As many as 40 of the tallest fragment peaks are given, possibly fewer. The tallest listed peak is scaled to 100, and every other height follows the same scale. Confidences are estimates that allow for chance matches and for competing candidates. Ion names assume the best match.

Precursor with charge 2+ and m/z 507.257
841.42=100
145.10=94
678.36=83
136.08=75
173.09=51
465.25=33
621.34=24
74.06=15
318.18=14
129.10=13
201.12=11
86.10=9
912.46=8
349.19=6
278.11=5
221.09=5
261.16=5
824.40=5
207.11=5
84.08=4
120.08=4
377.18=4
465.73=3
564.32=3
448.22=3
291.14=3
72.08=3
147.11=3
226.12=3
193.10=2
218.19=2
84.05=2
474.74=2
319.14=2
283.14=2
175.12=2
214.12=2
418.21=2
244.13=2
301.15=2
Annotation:
ion	m/z
y1	147.11
y2	261.16
y3	318.18
y4	465.25
y5	564.32
y6	621.34
y7	678.36
y8	841.42
y9	912.46
b2	173.09
y1-18	129.10
y2-17	244.13
y3-17	301.15
y4-17	448.22
y8-17	824.40
a1	74.06
a2	145.10
YG-28 internal	193.10
GGV internal	214.12
YG internal	221.09
YGG internal	278.11
FGN internal	319.14
YGGV internal	377.18
VFGN internal	418.21
Imm-V	72.08
Imm-K-17	84.08
Imm-F	120.08
Imm-Y	136.08
Rank 1: TAYGGVFGNK, probability 99%
Modifications: none | Elemental formula: C46H68N12O14 | Calculated monoisotopic mass: 1012.4978 Da | Explained intensity: 92% | Bonds covered: 9 of 9 | Protein's organism: Homo sapiens | Order not fixed by the main ion series: none

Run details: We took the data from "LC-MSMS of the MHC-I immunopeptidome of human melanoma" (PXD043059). Material from Homo sapiens was analysed. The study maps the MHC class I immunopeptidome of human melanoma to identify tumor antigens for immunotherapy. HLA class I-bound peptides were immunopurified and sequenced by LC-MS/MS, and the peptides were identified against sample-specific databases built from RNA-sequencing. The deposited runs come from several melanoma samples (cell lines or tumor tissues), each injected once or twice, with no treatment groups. Recorded for this sample: extract: MHC class I immunoprecipitated peptides. Peptides analyzed as is, no protease digest. Data were collected on orbitrap.